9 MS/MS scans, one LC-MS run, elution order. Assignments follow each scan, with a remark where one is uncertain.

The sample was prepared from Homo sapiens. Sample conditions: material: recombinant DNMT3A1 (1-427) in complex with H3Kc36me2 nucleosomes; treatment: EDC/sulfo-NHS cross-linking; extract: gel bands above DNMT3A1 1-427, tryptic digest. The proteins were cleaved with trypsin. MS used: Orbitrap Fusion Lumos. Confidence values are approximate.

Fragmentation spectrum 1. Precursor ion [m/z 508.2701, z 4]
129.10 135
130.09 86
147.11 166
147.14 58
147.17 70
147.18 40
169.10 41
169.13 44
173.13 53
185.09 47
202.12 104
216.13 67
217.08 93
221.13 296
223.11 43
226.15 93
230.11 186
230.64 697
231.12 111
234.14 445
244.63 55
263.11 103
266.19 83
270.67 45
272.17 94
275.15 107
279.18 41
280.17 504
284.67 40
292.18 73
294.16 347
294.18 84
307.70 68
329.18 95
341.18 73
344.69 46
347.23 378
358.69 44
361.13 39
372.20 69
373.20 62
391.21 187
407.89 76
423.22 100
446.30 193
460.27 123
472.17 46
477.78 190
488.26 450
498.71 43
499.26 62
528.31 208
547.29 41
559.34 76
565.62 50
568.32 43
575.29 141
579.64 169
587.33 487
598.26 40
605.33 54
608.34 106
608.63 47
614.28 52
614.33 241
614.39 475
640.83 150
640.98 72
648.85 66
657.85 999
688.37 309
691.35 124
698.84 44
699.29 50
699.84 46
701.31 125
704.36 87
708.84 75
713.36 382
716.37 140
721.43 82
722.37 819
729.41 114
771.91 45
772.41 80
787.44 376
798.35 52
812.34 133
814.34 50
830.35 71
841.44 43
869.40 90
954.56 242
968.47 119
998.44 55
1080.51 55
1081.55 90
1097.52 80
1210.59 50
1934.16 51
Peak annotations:
  147.11 y1
  234.14 y2
  347.23 y3
  446.30 y4
  614.39 y6
  307.70 y6^2
  729.41 y7
  954.56 y9
  477.78 y9^2
  528.31 y10^2
  614.33 y12^2
  657.85 y13^2
  722.37 y14^2
  771.91 y15^2
  547.29 y16^3
  579.64 y17^3
  294.16 b2
  391.21 b3
  488.26 b4
  244.63 b4^2
  587.33 b5
  716.37 b6
  358.69 b6^2
  708.84 b13^2
  130.09 y1-17
  216.13 y2-18
  605.33 y12-18^2
  648.85 y13-18^2
  713.36 y14-18^2
  373.20 b3-18
  699.84 b13-18^2
  129.10 a1
  460.27 a4
  559.34 a5
  688.37 a6
  169.10 int(PA)
  217.08 int(ES)
  226.15 int(PK)
  294.18 int(PPV)
  341.18 int(PKD)
  361.13 int(SGDT)
  423.22 int(PPVE)
  608.34 int(PKDPAV)
  772.41 y15^2 M+1
Interpretation: K(+27.99)HPPVESGDTPKDPAVISK
Confidence in the match: 90%
Formula: C89H144N24O30
Share of listed intensity explained: 60%
Source protein: DNA (cytosine-5)-methyltransferase 3A (DNMT3A, Q9Y6K1)
Stretches of unproven order: K1-H2, G8-D9, P11-K12, P14-A15

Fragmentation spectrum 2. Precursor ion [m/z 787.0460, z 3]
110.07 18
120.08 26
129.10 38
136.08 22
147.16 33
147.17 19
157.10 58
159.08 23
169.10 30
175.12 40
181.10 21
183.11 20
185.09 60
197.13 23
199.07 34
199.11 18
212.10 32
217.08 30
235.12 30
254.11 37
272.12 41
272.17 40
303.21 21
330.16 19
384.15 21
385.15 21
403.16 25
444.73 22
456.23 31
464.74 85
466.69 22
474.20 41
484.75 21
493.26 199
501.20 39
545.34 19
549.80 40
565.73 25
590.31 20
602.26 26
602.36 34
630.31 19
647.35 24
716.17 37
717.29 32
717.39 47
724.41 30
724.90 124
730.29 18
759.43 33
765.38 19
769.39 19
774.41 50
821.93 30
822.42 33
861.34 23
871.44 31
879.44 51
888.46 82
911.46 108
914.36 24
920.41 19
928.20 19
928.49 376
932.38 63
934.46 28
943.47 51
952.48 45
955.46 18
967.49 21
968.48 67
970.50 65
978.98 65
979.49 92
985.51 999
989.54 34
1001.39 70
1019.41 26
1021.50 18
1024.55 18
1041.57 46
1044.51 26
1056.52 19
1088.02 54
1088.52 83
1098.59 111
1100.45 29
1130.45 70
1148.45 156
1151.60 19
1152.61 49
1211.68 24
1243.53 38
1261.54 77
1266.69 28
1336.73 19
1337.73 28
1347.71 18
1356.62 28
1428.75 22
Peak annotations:
  175.12 y1
  303.21 y2
  545.34 y4
  717.39 y5
  774.41 y6
  888.46 y7
  444.73 y7^2
  985.51 y8
  493.26 y8^2
  1098.59 y9
  549.80 y9^2
  1211.68 y10
  821.93 y15^2
  879.44 y16^2
  943.47 y17^2
  978.98 y18^2
  1044.51 y19^2
  1088.02 y20^2
  185.09 b2
  272.12 b3
  403.16 b4
  474.20 b5
  602.26 b6
  717.29 b7
  861.34 b9
  932.38 b10
  1019.41 b11
  1148.45 b12
  1261.54 b13
  871.44 y7-17
  967.49 y8-18
  968.48 y8-17
  484.75 y8-17^2
  934.46 y17-18^2
  254.11 b3-18
  385.15 b4-18
  914.36 b10-18
  1001.39 b11-18
  1130.45 b12-18
  1243.53 b13-18
  1356.62 b14-18
  157.10 a2
  159.08 int(AS)
  199.07 int(SE-18)
  212.10 int(PN)
  217.08 int(SE)
  330.16 int(SEL)
  822.42 y15^2 M+1
  979.49 y18^2 M+1
  1088.52 y20^2 M+1
Interpretation: SPSMAQDSGASELLPNGD(+57.02)LEKR
Confidence in the match: 35%
Could also be: SPSMAQDSGASELLPNGDLE(+57.02)KR, probability 30%; SPSMAQDSGASELLPNGDLEK(+57.02)R, probability 5%
The doubt is over which residue is modified.

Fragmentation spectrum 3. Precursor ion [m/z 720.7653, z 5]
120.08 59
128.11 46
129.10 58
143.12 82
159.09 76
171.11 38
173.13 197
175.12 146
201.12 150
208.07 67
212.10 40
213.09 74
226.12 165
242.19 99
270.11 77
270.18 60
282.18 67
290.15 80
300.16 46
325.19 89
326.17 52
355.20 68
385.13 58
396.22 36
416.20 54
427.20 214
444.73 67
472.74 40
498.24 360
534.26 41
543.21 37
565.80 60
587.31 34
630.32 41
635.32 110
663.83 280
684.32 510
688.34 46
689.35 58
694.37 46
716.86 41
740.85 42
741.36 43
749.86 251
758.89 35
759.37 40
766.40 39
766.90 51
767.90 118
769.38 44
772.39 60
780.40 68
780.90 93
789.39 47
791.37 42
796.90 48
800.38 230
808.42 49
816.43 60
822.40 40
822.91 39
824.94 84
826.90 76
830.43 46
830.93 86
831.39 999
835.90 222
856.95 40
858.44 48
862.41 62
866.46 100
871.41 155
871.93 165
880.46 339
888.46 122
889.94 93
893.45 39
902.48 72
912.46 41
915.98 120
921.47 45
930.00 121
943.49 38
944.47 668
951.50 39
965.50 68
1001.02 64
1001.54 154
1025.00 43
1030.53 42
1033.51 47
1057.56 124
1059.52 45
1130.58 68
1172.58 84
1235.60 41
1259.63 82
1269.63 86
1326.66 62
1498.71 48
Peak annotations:
  175.12 y1
  290.15 y2
  427.20 y3
  498.24 y4
  684.32 y5
  831.39 y6
  416.20 y6^2
  944.47 y7
  472.74 y7^2
  1057.56 y8
  1172.58 y9
  1269.63 y10
  635.32 y10^2
  1326.66 y11
  663.83 y11^2
  1498.71 y13
  749.86 y13^2
  800.38 y14^2
  835.90 y15^2
  871.41 y16^2
  1033.51 y19^2
  689.35 y19^3
  1235.60 y22^2
  201.12 b2
  888.46 b8
  444.73 b8^2
  1001.54 b9
  1130.58 b10
  565.80 b10^2
  1259.63 b11
  630.32 b11^2
  694.37 b12^2
  767.90 b13^2
  816.43 b14^2
  880.46 b15^2
  930.00 b16^2
  965.50 b17^2
  1001.02 b18^2
  740.85 y13-18^2
  791.37 y14-18^2
  826.90 y15-18^2
  862.41 y16-18^2
  1025.00 y19-17^2
  282.18 b3-18
  758.89 b13-18^2
  921.47 b16-17^2
  173.13 a2
  143.12 int(VA-28)
  171.11 int(VA)
  213.09 int(PD)
  226.12 int(PQ)
  242.19 int(KL)
  270.11 int(DGP)
  325.19 int(PQV)
  326.17 int(PDI)
  385.13 int(DGPD)
  396.22 int(PQVA)
  534.26 int(EEKF)
  120.08 imm. F
  159.09 imm. W
  741.36 y13-18^2 M+1
Interpretation: VTVE(-18.01)HPDKLEEKFPQVAATGDGPDIIFWAHDR
Confidence in the match: 45%
Could also be: VTVEHPD(-18.01)KLEEKFPQVAATGDGPDIIFWAHDR, probability 40%
The doubt is over which residue is modified.
Source protein: Maltose/maltodextrin-binding periplasmic protein (malE, P0AEX9)

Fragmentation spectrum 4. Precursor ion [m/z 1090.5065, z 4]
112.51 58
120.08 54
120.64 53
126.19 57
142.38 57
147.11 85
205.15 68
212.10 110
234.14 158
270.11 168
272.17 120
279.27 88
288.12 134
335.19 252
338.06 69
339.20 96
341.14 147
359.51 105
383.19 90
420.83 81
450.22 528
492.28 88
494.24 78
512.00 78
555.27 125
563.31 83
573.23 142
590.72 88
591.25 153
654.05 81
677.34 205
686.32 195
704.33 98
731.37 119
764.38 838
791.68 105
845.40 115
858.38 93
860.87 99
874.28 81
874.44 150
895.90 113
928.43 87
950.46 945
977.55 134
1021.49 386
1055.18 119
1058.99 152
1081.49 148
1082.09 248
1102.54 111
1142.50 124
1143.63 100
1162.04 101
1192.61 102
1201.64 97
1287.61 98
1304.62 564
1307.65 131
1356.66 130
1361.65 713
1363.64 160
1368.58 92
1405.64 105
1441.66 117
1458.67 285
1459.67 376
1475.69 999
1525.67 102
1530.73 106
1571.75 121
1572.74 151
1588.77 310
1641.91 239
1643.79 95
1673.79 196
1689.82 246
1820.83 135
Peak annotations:
  147.11 y1
  234.14 y2
  335.19 y3
  450.22 y4
  563.31 y5
  677.34 y6
  764.38 y7
  950.46 y8
  1021.49 y9
  1304.62 y11
  1361.65 y12
  1475.69 y13
  1588.77 y14
  1689.82 y15
  1363.64 y25^2
  1287.61 y11-17
  1458.67 y13-17
  1571.75 y14-17
  270.11 int(ADT-18)
  288.12 int(ADT)
  120.08 imm. F
  1459.67 y13-17 M+1
  1572.74 y14-17 M+1
Interpretation: NK(+42.01)HMNADTDYSIAEAAFNKGETAM(+15.99)TINGPWAWSNIDTSK selected as M+1
Confidence in the match: 40%
Could also be: NKHMNADTDYSIAEAAFNK(+42.01)GETAM(+15.99)TINGPWAWSNIDTSK selected as M+1, probability 20%; NK(+42.01)HM(+15.99)NADTDYSIAEAAFNKGETAMTINGPWAWSNIDTSK selected as M+1, probability 20%
The doubt is over which residue is modified.
Source protein: Maltose/maltodextrin-binding periplasmic protein (malE, P0AEX9)

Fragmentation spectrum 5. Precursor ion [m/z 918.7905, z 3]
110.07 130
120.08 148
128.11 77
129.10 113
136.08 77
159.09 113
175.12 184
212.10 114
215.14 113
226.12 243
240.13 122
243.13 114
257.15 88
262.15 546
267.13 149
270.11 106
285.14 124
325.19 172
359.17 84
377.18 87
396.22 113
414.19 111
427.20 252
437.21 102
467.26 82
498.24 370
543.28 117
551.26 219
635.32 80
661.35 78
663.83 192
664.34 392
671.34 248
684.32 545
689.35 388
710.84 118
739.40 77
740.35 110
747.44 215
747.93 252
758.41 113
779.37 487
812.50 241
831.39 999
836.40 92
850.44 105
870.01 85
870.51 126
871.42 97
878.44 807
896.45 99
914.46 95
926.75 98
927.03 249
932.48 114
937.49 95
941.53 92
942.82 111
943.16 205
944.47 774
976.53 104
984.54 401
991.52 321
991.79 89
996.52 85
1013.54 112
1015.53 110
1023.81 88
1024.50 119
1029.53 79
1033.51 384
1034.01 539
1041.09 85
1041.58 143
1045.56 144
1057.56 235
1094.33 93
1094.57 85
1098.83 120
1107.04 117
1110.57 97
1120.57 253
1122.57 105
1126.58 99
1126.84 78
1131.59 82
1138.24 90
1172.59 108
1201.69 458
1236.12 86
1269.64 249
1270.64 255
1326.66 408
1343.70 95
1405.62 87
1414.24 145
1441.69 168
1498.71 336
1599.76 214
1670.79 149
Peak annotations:
  175.12 y1
  427.20 y3
  498.24 y4
  684.32 y5
  831.39 y6
  944.47 y7
  1057.56 y8
  1172.59 y9
  1269.64 y10
  635.32 y10^2
  1326.66 y11
  663.83 y11^2
  1441.69 y12
  1498.71 y13
  1599.76 y14
  1670.79 y15
  871.42 y16^2
  1033.51 y19^2
  1107.04 y20^2
  285.14 b2
  414.19 b3
  689.35 b5
  914.46 b7
  1013.54 b8
  1024.50 y19-18^2
  267.13 b2-18
  671.34 b5-18
  896.45 b7-18
  128.11 a1
  257.15 a2
  661.35 a5
  226.12 int(PQ)
  270.11 int(DGP)
  325.19 int(PQV)
  396.22 int(PQVA)
  467.26 int(PQVAA)
  110.07 imm. H
  120.08 imm. F
  159.09 imm. W
  1034.01 y19^2 M+1
  1270.64 y10 M+1
Interpretation: (+42.01)-LEEKFPQVAATGDGPDIIFWAHDR
Confidence in the match: 90%
Formula: C126H184N32O38
Share of listed intensity explained: 50%
Source protein: Maltose/maltodextrin-binding periplasmic protein (malE, P0AEX9)
Stretches of unproven order: L1-E2, P6-Q7, H22-D23

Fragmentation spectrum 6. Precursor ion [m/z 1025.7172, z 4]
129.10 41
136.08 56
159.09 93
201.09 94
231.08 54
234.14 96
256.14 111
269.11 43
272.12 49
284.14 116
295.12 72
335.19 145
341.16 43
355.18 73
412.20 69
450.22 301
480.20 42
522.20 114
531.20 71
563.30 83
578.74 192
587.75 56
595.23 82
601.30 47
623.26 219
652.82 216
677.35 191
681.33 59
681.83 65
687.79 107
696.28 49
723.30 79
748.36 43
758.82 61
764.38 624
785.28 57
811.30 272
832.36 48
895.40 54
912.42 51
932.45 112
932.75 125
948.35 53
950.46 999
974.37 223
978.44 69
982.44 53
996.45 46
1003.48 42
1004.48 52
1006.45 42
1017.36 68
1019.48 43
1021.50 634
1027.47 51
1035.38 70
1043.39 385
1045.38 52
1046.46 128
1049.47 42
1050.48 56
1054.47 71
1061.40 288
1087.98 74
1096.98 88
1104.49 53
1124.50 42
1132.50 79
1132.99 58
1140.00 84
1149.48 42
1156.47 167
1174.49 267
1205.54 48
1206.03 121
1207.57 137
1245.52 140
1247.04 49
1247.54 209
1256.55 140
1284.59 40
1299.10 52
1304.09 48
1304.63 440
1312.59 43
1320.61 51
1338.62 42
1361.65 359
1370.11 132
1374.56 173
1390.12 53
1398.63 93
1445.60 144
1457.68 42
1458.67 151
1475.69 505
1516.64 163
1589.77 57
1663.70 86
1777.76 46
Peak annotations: -
Interpretation: no reliable match

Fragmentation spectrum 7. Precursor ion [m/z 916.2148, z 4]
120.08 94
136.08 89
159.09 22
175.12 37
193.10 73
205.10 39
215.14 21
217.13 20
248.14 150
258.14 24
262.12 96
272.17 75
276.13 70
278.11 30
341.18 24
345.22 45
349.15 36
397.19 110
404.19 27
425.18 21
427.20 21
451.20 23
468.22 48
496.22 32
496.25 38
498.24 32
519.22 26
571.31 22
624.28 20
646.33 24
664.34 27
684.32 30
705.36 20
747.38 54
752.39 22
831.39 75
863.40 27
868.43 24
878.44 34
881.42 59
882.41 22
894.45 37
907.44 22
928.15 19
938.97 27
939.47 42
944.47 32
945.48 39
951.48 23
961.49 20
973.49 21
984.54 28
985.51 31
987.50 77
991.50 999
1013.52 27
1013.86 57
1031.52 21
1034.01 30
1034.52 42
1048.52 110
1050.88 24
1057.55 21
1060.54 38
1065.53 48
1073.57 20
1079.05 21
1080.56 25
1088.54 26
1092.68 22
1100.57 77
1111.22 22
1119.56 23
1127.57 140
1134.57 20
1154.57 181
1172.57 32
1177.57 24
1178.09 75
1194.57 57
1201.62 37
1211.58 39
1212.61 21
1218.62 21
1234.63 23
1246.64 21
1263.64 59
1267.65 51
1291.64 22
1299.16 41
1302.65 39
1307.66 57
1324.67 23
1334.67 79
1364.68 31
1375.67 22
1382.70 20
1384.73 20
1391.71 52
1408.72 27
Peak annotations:
  175.12 y1
  345.22 y3
  646.33 y5
  747.38 y6
  894.45 y7
  991.50 y8
  496.25 y8^2
  1154.57 y9
  1267.65 y10
  1079.05 y17^2
  1127.57 y18^2
  1178.09 y19^2
  1234.63 y20^2
  1299.16 y21^2
  1334.67 y22^2
  1013.52 y26^3
  205.10 b2
  262.12 b3
  425.18 b4
  496.22 b5
  624.28 b6
  881.42 b9
  1065.53 b11
  1194.57 b12
  1307.66 b13
  1408.72 b14
  938.97 b18^2
  973.49 y8-18
  1382.70 y23-17^2
  863.40 b9-18
  1048.52 b11-17
  1177.57 b12-17
  397.19 a4
  468.22 a5
  215.14 int(IT)
  248.14 int(FQ-28)
  258.14 int(SGL)
  276.13 int(FQ)
  278.11 int(GGY)
  349.15 int(GGYA)
  120.08 imm. F
  136.08 imm. Y
  159.09 imm. W
  939.47 b18^2 M+1
  1013.86 y26^3 M+1
Interpretation: FGGYAQSGLLAEITPDK(+57.02)AFQDKLYPFTWDAVR
Confidence in the match: 30%
Could also be: FGGYAQSGLLAEITPDKAFQDK(+57.02)LYPFTWDAVR, probability 20%; FGGYAQSGLLAEITPD(+57.02)KAFQDKLYPFTWDAVR, probability 10%; FGGYAQSGLLAEITPDKAFQD(+57.02)KLYPFTWDAVR, probability 10%
The doubt is over which residue is modified.

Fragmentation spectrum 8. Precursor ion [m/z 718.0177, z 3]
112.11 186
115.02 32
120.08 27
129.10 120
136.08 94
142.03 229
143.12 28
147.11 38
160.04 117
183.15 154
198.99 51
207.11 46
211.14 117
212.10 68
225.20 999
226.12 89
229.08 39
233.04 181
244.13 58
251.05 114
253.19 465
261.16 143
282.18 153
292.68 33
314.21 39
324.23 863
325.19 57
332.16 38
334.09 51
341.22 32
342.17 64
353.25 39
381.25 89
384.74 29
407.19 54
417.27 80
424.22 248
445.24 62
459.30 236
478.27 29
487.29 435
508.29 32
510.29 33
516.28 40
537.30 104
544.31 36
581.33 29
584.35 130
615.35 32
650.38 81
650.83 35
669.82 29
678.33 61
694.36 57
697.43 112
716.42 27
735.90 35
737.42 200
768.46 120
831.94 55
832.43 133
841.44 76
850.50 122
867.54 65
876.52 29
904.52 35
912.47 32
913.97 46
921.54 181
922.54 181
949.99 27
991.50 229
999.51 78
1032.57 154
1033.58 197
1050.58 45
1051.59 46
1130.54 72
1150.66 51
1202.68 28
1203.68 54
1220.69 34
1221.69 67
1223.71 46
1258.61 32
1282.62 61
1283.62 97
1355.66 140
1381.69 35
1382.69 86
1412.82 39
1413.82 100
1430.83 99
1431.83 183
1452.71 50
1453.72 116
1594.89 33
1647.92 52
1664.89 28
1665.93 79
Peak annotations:
  508.29 y4
  694.36 y5
  841.44 y6
  912.47 y7
  999.51 y8
  1130.54 y9
  1258.61 y10
  1355.66 y11
  678.33 y11^2
  229.08 b2
  342.17 b3
  669.82 y11-17^2
  120.08 imm. F
  136.08 imm. Y
Interpretation: (+42.01)-GEIMPNIPQMSAFWYAVR
Confidence in the match: 40%

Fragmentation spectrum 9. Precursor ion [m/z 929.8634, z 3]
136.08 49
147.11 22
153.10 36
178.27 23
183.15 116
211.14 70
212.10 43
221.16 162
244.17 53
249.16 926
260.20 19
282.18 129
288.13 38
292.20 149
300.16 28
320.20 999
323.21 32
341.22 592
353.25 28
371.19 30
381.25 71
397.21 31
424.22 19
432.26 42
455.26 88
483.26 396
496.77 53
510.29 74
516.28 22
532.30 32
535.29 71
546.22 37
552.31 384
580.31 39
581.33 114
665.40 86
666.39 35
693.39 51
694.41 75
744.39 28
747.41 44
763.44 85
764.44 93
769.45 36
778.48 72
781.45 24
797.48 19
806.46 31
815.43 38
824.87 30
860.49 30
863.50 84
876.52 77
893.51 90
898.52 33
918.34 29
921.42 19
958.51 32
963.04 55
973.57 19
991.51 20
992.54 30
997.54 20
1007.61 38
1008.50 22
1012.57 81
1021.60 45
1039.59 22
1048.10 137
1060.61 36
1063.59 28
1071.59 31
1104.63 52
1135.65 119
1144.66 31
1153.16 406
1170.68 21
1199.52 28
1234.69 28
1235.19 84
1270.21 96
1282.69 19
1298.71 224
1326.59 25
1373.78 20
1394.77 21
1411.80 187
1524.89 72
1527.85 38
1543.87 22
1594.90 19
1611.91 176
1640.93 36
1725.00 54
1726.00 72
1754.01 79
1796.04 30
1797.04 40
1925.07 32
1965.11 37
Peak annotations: -
Interpretation: none found